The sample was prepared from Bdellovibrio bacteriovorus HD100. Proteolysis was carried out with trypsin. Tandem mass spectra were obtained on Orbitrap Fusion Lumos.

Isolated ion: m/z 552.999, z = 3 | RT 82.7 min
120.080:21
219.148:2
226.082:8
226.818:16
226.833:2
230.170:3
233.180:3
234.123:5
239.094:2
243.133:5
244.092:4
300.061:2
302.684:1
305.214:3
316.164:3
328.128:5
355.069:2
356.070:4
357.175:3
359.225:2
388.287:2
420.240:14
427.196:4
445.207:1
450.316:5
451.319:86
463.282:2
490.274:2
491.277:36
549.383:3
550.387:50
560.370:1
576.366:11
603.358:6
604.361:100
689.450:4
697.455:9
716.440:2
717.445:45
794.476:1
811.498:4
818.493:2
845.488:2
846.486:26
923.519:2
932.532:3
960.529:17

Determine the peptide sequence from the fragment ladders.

Precursor m/z 552.999, charge 3+, neutral mass 1655.975 Da.

Reading the y ions from the C-terminus, with water plus a proton (19.018) as the start:
y1 451.319: +432.301 = K(+304.21)
y2 550.387: +99.068 = V
y3 697.455: +147.068 = F
y4 811.498: +114.043 = N
Spacing between the final y ion and MH+: 845.48 = residues left unassigned

From a start of one proton (1.007), the b ions read from the N-terminal end:
b1 420.240: +419.233 = D with the terminal +304.21
b2 491.277: +71.037 = A
b3 604.361: +113.084 = L/I
b4 717.445: +113.084 = L/I
b5 846.486: +129.041 = E
b6 960.529: +114.043 = N
The gap from the last b ion to the whole peptide (MH+, less water) is 678.44, which corresponds to residues left unassigned

So the match is (tmtpro)-DALLENFVK(tmtpro), and its mass works out to 1655.974 Da. The ladders do not distinguish L from I.

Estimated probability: 99%
Ions assigned:
604.361	b3
451.319	y1
550.387	y2
717.445	b4
491.277	b2
846.486	b5
120.080	imm. F
960.529	b6
420.240	b1
576.366	a3
697.455	y3
226.082	int. EN-H2O
243.133	int. LE
244.092	int. EN
811.498	y4
689.450	a4
305.214	tag ion
357.175	int. LEN
932.532	a6
463.282	a2
818.493	a5
923.519	y5-NH3
794.476	y4-NH3